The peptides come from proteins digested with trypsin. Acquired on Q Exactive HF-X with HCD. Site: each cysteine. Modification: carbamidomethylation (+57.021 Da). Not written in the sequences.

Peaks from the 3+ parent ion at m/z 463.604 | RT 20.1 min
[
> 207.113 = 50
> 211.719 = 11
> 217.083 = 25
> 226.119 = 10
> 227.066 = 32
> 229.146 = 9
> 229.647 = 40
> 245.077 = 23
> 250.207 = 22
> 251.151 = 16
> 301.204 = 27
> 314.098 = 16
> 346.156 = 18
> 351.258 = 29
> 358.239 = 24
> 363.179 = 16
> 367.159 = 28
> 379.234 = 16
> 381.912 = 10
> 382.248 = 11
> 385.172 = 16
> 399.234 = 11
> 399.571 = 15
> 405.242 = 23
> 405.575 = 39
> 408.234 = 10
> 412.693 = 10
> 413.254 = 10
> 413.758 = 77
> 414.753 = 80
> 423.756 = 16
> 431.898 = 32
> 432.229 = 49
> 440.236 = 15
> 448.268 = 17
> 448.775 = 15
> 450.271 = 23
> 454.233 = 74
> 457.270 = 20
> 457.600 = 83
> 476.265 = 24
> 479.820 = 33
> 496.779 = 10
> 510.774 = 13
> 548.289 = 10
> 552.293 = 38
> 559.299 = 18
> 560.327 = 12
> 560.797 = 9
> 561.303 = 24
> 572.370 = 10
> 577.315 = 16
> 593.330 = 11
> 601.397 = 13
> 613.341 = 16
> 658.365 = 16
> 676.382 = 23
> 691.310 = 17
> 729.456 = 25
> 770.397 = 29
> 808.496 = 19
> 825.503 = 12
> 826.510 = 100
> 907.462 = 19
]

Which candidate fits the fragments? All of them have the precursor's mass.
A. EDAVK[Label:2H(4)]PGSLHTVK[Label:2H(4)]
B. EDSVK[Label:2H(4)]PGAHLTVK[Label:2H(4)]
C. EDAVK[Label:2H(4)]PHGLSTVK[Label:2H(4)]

The answer is B.

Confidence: 99%
Identified fragments: 250.207 y2 +VK[Label:2H(4)], 351.258 y3 +T, 601.397 y5 +HL, 301.204 y5 2+, 729.456 y7 +GA, 826.510 y8 +P, 413.758 y8 2+, 479.820 y9 2+ +K[Label:2H(4)], 382.248 y11 3+ +SV, 245.077 b2 +ED, 808.496 y8-H2O, 405.242 y8-NH3 2+, 227.066 b2-H2O, 314.098 b3-H2O, 770.397 b8-H2O, 907.462 b9-H2O, 454.233 b9-H2O 2+, 510.774 b10-H2O 2+, 561.303 b11-H2O 2+, 217.083 a2, 457.600 prec-H2O 3+, 226.119 int PGA, 251.151 int HL, 358.239 int K[Label:2H(4)]PGA, 363.179 int PGAH, 476.265 int PGAHL